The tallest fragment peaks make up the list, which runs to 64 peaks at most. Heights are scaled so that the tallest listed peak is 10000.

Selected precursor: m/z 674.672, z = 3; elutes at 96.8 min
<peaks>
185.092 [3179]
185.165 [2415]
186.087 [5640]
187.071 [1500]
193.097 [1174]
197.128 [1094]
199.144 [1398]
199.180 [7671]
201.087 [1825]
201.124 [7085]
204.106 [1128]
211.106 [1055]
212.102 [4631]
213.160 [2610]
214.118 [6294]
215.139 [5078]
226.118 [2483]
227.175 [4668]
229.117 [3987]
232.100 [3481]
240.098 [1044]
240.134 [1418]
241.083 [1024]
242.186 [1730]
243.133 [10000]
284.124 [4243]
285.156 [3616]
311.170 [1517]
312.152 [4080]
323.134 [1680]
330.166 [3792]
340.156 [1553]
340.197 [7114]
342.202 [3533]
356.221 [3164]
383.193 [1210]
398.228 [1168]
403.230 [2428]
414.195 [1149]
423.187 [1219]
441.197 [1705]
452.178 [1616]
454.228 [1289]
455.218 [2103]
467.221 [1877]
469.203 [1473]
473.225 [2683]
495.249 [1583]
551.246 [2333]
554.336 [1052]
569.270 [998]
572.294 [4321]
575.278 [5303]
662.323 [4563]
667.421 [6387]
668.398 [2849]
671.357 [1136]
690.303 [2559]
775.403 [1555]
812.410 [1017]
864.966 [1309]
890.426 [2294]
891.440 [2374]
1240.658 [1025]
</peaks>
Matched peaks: 403.230: y3+ +LDR; 575.278: y5+ +GD; 690.303: y6+ +D; 890.426: y8+ +SL; 213.160: b2+ +LV; 185.165: a2+
Best match: LVVLYDSNDISLDGDLDR [90%]
PTMs: none
Monoisotopic mass: 2020.9953 Da
Share of listed intensity explained: 10%
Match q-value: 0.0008
Protein match: Transketolase (tkt, A0A0B6ALW7)
Protein positions: 180-197
Species: Priestia megaterium
Measured neutral mass: 2020.994 Da
Order taken from the database: L1-V2, V3-I10, S11-L12, G14-D15, L16-R18

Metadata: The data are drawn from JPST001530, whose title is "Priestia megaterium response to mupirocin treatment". The sample under study is from Priestia megaterium NBRC 15308 = ATCC 14581. Sample details: strain: NBRC 15308 (ATCC 14581). Proteins were subjected to digestion with trypsin. Analysis was carried out on Q Exactive.